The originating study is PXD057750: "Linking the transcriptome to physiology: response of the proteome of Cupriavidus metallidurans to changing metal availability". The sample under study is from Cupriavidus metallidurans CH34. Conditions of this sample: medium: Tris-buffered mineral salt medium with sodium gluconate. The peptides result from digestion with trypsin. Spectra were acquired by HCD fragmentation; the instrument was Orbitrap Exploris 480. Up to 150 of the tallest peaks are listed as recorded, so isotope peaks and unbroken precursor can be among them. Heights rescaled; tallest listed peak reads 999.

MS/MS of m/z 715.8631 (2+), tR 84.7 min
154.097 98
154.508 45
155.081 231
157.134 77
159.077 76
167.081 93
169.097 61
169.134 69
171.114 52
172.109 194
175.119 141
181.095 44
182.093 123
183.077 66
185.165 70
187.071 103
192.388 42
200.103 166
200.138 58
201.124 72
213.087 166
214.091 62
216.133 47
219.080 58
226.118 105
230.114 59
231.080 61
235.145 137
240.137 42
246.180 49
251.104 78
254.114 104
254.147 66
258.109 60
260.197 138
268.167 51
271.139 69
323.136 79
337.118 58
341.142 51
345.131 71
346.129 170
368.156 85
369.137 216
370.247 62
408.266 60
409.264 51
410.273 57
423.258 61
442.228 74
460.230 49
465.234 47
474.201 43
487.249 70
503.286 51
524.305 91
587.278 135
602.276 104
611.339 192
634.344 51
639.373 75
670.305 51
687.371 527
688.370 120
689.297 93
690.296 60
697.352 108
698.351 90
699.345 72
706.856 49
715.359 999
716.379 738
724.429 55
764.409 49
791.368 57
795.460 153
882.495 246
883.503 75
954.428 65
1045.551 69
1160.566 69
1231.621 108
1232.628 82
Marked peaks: {"882.50": "y8", "369.14": "b4-NH3", "172.11": "a2", "611.34": "y5", "200.10": "b2", "795.46": "y7", "260.20": "y2", "182.09": "b2-H2O", "1231.62": "y11", "254.11": "b3-NH3", "689.30": "b7-H2O", "524.31": "y4", "368.16": "b4-H2O", "1232.63": "y11 M+1", "883.50": "y8 M+1", "1160.57": "y10", "271.14": "b3", "1045.55": "y9", "183.08": "b2-NH3", "423.26": "y3", "690.30": "b7-H2O M+1", "258.11": "internal-AAD", "724.43": "y6", "706.86": "precursor-H2O 2+", "465.23": "internal-ISTY"}
Peptide: QAADYSAISTYLK, high, 99%
Mass error: +1.9 ppm; Intensity explained: 29%; Bonds covered: 10 of 12; Protein match: ABC-type transporter, periplasmic component (Rmet_3518, Q1LHI6); Protein positions: 306-318; Organism: Cupriavidus metallidurans; Observed mass: 1429.712 Da; Order taken from the database: Q1-A2, L12-K13